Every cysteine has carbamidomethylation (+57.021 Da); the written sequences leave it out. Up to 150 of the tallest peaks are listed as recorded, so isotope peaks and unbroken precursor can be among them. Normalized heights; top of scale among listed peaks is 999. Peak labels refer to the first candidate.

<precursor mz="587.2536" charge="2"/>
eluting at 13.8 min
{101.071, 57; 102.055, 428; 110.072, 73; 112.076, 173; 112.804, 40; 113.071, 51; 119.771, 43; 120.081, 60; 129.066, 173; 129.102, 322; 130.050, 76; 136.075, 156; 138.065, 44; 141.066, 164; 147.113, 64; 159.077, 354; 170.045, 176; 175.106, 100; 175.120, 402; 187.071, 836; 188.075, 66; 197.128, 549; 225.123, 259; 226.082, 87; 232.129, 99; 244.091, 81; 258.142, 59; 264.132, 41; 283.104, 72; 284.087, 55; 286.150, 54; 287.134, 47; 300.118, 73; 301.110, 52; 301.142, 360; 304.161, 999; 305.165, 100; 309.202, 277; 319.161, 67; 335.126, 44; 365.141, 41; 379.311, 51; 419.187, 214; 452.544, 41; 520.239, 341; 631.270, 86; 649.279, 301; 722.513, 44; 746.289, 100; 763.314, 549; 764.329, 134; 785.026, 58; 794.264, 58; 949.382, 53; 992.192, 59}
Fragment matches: 304.16 [y2], 187.07 [int GE], 197.13 [a2], 763.31 [y6], 102.06 [imm(E)], 175.12 [y1], 159.08 [int GE-CO], 520.24 [y4], 649.28 [y5], 225.12 [b2], 419.19 [y3], 746.29 [y6-NH3], 305.17 [y2 13C], 226.08 [int EN-H2O], 631.27 [y5-H2O], 244.09 [int EN], 188.08 [int GE 13C], 101.07 [imm(Q)], 286.15 [y2-H2O], 949.38 [y8], 287.13 [y2-NH3], 264.13 [b3-H2O]
Assignment: [-17.0265]-QIGENETDER, confident, 99%
PTMs: cyclisation to pyroglutamate on the N-terminus
Elemental formula: C46H72N14O22
Calculated monoisotopic mass: 1172.4946 Da
Explained intensity: 64%
Cleavages seen: 7 of 9
Source protein: Talin-2 (TLN2, Q9Y4G6)
Position in protein: 657-666
Species: Homo sapiens
Measured neutral mass: 1172.493 Da
Stretches of unproven order: Q1-I2, G3-E4

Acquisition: The material is from Homo sapiens. Conditions of this sample: run type: fraction series; material: post-mortem brain tissue; clinical group: dementia; fraction: ERLIC fraction 21. The digesting enzyme was trypsin. Which fragmentation method? HCD.